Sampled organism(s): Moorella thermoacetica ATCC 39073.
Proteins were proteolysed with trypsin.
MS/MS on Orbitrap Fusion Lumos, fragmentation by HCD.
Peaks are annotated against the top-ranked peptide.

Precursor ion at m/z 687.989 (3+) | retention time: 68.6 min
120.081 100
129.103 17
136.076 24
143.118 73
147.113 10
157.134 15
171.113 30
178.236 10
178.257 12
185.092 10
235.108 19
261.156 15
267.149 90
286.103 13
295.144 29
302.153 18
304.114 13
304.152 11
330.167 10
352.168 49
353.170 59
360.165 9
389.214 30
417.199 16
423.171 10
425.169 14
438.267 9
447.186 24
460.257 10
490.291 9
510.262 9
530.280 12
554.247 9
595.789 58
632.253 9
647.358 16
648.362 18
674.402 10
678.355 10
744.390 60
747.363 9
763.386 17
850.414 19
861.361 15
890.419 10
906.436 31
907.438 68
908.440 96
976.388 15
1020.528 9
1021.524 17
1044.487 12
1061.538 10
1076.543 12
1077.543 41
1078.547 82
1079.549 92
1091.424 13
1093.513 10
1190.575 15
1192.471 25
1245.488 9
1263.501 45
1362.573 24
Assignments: F immonium = 120.081, Y immonium = 136.076, a2 = 143.118, b2 = 171.113, int(SSE-H2O) = 286.103, int(SSE) = 304.114, int(SEL) = 330.167, y3 = 360.165, int(SSEL) = 417.199, y5 = 554.247, y12²⁺ = 632.253, y8 = 861.361, y9 = 976.388, y10 = 1091.424, y11 = 1192.471, y12-H2O = 1245.488, y12 = 1263.501, y13 = 1362.573
Shortlist:
- AVSSELLVATDDGSYGHHGF (highly likely)
Modified residues: none
Calculated mass: 2060.9439 Da
Intensity explained: 27%
Backbone bonds with an ion: 9 of 19
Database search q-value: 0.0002
Neutral mass: 2060.945 Da
Cleavage: one end was not made by the enzyme
Stretches of unproven order: A1-V2, S3-L7, G13-Y15, G16-H17, H18-F20